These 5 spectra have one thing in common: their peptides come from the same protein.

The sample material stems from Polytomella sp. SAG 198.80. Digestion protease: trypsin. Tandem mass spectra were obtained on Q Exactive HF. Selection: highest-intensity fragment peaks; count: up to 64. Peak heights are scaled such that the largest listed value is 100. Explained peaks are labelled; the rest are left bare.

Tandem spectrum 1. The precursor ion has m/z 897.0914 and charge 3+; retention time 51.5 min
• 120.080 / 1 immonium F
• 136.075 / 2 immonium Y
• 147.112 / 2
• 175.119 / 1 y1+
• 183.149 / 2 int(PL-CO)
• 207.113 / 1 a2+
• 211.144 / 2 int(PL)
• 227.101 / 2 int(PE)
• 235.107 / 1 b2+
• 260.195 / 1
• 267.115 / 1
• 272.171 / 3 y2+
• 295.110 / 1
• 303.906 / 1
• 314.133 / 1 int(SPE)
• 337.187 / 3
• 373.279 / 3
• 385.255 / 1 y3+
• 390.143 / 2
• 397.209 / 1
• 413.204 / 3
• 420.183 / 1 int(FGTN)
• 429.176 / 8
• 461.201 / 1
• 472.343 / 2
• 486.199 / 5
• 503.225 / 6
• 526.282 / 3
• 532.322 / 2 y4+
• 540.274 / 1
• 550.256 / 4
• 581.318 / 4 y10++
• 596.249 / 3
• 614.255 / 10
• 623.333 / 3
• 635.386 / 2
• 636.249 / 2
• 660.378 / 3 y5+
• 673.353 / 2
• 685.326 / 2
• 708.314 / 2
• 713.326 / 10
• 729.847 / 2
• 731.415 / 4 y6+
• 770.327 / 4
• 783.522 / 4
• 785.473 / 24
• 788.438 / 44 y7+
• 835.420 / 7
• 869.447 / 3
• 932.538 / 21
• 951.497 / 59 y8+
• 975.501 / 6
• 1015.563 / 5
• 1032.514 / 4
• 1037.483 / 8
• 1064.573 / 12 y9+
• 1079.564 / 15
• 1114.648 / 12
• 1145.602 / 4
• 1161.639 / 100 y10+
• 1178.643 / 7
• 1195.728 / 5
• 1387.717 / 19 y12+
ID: AYNGFGTNFENSPEPLYGAQFLPR, 99%

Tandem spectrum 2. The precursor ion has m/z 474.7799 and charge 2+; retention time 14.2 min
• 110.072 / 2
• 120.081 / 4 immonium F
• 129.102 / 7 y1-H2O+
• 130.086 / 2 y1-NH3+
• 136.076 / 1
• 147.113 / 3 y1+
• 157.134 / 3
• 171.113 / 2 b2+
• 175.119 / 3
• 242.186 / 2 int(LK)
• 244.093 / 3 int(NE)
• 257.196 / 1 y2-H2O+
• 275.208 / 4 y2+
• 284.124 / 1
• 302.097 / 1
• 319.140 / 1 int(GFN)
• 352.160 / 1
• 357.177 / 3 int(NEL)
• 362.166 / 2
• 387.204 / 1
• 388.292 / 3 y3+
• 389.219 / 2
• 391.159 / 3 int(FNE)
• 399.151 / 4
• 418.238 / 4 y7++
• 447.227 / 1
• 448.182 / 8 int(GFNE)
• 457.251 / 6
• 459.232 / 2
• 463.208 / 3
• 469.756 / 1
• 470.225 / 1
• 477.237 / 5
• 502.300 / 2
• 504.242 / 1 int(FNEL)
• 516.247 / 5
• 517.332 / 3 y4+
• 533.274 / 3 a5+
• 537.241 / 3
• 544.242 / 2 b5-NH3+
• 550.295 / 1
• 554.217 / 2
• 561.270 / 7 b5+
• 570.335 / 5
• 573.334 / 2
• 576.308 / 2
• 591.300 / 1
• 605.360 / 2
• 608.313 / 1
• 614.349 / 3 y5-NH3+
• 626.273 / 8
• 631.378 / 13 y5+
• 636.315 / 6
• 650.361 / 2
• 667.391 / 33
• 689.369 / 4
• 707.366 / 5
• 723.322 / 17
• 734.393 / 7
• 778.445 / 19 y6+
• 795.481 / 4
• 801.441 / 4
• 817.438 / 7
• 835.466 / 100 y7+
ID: IGFNELKK, 99%

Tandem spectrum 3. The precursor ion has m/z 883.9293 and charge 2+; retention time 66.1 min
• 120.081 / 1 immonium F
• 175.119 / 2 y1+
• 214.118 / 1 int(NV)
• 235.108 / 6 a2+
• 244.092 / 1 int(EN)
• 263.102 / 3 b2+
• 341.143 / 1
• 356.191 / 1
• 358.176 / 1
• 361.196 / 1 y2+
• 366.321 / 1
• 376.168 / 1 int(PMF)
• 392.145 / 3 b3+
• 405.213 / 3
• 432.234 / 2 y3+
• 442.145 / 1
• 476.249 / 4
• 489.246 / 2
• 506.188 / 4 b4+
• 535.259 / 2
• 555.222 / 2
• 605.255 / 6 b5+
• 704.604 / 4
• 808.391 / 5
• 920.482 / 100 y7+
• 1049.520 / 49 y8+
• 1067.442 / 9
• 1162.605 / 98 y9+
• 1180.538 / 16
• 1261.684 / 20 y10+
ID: DFENVLEPMFLAWR, 99%

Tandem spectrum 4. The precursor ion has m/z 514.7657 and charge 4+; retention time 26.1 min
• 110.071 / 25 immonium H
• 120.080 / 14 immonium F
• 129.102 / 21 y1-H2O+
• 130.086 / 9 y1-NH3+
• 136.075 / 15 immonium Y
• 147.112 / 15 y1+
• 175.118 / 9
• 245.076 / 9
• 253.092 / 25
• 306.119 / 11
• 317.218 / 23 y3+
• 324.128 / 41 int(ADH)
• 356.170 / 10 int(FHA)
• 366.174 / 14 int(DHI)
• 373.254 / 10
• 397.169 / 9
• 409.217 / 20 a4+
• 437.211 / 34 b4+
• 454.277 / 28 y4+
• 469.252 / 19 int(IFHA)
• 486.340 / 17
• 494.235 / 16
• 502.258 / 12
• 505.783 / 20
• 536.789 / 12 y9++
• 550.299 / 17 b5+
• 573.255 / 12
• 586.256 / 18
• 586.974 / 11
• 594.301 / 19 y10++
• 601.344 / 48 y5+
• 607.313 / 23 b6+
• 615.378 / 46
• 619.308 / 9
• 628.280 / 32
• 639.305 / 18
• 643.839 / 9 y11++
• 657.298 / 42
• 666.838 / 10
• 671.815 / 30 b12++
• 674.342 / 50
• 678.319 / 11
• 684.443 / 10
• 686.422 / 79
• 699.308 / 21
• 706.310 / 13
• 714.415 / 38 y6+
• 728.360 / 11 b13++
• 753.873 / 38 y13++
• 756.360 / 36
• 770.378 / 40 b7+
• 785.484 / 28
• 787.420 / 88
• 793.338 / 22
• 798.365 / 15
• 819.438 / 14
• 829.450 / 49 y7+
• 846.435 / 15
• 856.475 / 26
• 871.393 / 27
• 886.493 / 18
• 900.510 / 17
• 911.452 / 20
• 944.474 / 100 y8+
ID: LADHIGYVDKDDIFHAVK, 99%

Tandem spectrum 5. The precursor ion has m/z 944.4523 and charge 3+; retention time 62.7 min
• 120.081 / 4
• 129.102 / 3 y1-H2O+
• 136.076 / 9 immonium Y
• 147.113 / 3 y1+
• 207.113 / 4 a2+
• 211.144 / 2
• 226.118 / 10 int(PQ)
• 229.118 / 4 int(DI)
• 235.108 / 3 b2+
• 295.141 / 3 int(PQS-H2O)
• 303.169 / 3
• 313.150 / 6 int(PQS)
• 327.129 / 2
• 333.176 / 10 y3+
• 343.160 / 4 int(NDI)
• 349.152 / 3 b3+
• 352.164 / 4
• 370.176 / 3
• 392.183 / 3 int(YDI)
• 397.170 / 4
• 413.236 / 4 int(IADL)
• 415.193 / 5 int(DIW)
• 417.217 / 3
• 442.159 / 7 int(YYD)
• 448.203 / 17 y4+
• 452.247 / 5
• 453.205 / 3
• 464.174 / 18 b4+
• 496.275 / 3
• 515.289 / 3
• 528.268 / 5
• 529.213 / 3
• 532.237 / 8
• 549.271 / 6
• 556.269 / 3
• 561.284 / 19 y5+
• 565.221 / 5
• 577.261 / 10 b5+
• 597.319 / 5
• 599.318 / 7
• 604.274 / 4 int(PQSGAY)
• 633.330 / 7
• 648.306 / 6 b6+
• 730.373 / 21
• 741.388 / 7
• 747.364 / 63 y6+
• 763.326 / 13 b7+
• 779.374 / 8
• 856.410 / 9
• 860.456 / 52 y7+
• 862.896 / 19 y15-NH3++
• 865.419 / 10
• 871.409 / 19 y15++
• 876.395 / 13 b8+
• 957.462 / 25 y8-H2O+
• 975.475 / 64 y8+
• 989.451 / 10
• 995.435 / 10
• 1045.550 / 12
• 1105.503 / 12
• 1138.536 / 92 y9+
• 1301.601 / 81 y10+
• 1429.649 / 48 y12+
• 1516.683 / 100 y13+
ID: YANDIADLLTPQSGAYYDIWLDGEK, 99%

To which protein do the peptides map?
assimilatory sulfite reductase (ferredoxin) (PPAR00522_LOCUS3157, A0A7S0UMK6, Polytomella parva).

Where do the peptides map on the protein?
YANDIADLLTPQSGAYYDIWLDGEK (206-230), AYNGFGTNFENSPEPLYGAQFLPR (246-269), LADHIGYVDKDDIFHAVK (326-343), DFENVLEPMFLAWR (580-593), IGFNELKK (609-616).

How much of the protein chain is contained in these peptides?
14%, that is 89 of 642 residues.